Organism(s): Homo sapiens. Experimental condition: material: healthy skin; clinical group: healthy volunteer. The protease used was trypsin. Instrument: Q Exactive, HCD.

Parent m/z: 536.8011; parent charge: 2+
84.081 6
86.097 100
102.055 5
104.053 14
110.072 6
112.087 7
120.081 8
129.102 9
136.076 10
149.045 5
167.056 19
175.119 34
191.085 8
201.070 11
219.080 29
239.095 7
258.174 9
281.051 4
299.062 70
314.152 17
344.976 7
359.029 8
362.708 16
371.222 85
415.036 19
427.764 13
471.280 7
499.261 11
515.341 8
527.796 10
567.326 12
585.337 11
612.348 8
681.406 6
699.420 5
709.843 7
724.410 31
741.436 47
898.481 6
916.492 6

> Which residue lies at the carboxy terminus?
Arginine (R)

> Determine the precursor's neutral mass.
1071.588 Da, found by subtracting 1.00728 from the m/z and multiplying the difference by 2.

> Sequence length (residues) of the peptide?
Length: 9 residues.

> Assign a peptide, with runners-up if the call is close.
MSIPEALRR
Reliability: 99%

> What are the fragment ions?
mz,ion
86.10,immonium L/I
371.22,y6++
741.44,y6
175.12,y1
724.41,y6-NH3
219.08,b2
314.15,b3-H2O
362.71,y6-NH3++
104.05,immonium M
427.76,y7++
567.33,int. PEALR
201.07,b2-H2O
527.80,p-H2O++
258.17,y4++
515.34,y4
191.09,a2
112.09,immonium R-NH3
471.28,y8++
898.48,b8
102.06,immonium E

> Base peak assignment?
The ion at m/z 86.097 is immonium L/I, corresponding to the immonium ion of leucine or isoleucine.

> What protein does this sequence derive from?
Epiplakin (EPPK1, P58107), residues 1585 to 1593.

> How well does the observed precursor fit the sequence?
The expected m/z is 536.8002, making the error +1.6 ppm.

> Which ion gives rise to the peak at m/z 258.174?
The peak at m/z 258.174 is y4++: the last 4 residues (ALRR), charge 2+.